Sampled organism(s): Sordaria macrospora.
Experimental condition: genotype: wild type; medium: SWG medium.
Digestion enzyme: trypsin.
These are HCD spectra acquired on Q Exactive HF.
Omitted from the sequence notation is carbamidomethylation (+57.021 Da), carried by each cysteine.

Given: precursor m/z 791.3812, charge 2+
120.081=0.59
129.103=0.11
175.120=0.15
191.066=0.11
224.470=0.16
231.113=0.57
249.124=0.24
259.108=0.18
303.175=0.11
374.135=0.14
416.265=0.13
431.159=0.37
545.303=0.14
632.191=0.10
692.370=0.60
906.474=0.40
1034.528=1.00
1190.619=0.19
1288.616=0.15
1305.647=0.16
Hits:
* EFDGVQDVFELQR (0.99)
Mods: none; Formula: C70H104N18O24; Calculated monoisotopic mass: 1580.7471 Da; Bonds covered: 9 of 12; Source protein: Cytochrome c oxidase subunit 6, mitochondrial (SMACR_06640, A0A8S8ZNE6); Taxon: Sordaria macrospora; Precursor neutral mass: 1580.748 Da
Annotated peaks:
mz,ion
175.12,y1
303.18,y2
416.27,y3
545.30,y4
692.37,y5
906.47,y7
1034.53,y8
1190.62,y10
1305.65,y11
1288.62,y11-NH3
259.11,b2-H2O
374.14,b3-H2O
431.16,b4-H2O
249.12,a2
120.08,Imm-F